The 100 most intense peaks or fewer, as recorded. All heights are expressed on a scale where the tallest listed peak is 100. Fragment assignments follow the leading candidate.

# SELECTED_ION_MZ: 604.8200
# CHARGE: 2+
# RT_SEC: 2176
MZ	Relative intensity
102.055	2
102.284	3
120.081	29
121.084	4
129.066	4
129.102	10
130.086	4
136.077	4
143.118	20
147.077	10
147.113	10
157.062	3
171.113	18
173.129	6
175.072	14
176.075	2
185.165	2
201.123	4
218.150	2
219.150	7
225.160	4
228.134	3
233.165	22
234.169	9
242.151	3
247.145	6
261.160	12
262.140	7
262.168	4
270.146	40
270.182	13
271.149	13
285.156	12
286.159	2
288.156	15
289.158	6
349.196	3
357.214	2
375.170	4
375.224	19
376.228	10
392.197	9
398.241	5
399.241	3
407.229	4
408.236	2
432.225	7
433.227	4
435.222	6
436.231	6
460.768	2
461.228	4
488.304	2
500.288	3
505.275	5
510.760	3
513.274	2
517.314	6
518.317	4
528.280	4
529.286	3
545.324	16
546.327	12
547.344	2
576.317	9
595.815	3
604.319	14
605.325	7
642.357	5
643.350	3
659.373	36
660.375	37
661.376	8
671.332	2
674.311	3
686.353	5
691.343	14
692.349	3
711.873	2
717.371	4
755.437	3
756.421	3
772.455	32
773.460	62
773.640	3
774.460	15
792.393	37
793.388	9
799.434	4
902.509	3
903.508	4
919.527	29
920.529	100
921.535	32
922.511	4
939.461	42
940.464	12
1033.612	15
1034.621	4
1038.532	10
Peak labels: 120.081 -> imm F, 121.084 -> imm F M+1, 129.102 -> y1-18, 130.086 -> y1-17, 143.118 -> a2, 147.113 -> y1, 171.113 -> b2, 270.182 -> b3, 375.170 -> y3-17, 392.197 -> y3, 461.228 -> y8-18(2+), 500.288 -> b5-18, 505.275 -> y4, 510.760 -> y9-18(2+), 576.317 -> y5, 595.815 -> precursor-18(2+), 674.311 -> y6-17, 686.353 -> b7-18, 691.343 -> y6, 692.349 -> y6 M+1, 792.393 -> y7, 799.434 -> b8-18, 939.461 -> y8, 940.464 -> y8 M+1, 1038.532 -> y9
Candidate sequences:
#1 GLVFTDALNMK - almost certain
Monoisotopic mass: 1207.6271 Da; Matched intensity: 26%; Bond coverage: 8 of 10; Source protein: beta-N-acetylhexosaminidase (Celly_2607, F0R9S9); Organism: Cellulophaga lytica; Residues whose order the peaks leave open: G1-L2, N9-M10
Apparently also in the isolation window: SSIFINGILDK [z=2] - 175.072 -> b2, 262.140 -> y2, 288.156 -> b3, 375.224 -> y3, 435.222 -> b4, 488.304 -> y4, 659.373 -> y6, 772.455 -> y7, 919.527 -> y8

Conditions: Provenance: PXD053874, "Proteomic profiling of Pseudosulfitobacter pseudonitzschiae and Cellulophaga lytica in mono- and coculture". Organisms in this study: Cellulophaga lytica and Pseudosulfitobacter pseudonitzschiae. Recorded for this sample: material: cells from agar colonies; medium: RMAR agar (1.2% agar). For digestion, trypsin was used. The instrument in this experiment was Orbitrap Exploris 480; ions were fragmented by HCD.